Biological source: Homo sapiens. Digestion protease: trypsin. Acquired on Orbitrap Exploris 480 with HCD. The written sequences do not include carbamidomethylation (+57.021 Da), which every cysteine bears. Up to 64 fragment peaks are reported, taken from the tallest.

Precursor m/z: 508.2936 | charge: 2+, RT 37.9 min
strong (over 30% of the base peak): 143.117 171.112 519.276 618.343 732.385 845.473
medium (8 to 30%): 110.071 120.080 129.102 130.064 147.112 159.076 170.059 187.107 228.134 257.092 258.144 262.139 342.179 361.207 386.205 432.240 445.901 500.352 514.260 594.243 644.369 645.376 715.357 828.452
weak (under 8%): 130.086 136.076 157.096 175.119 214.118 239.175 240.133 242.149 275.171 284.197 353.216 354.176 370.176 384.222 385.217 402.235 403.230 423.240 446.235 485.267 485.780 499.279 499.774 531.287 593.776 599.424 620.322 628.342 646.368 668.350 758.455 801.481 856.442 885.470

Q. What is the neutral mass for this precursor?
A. 1014.573 Da, from (m/z − 1.00728) × 2.

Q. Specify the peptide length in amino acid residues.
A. Its length is 10 residues.

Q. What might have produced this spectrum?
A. GILNVSAVDK
Probability correct: 0.99

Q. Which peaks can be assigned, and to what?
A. 129.102 (y1-H2O); 130.086 (y1-NH3); 143.117 (a2); 147.112 (y1); 159.076 (int(SA)); 171.112 (b2); 187.107 (int(VS)); 214.118 (int(NV)); 228.134 (int(LN)); 240.133 (int(VSA-H2O)); 258.144 (int(VSA)); 262.139 (y2); 284.197 (b3); 361.207 (y3); 423.240 (y8 2+); 432.240 (y4); 499.774 (precursor-NH3 2+); 519.276 (y5); 618.343 (y6); 715.357 (y7-NH3); 732.385 (y7); 845.473 (y8)

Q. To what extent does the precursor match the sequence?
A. The m/z should be 508.2928 in theory, so the error is +1.7 ppm.

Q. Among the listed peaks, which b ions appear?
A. b2 and b3.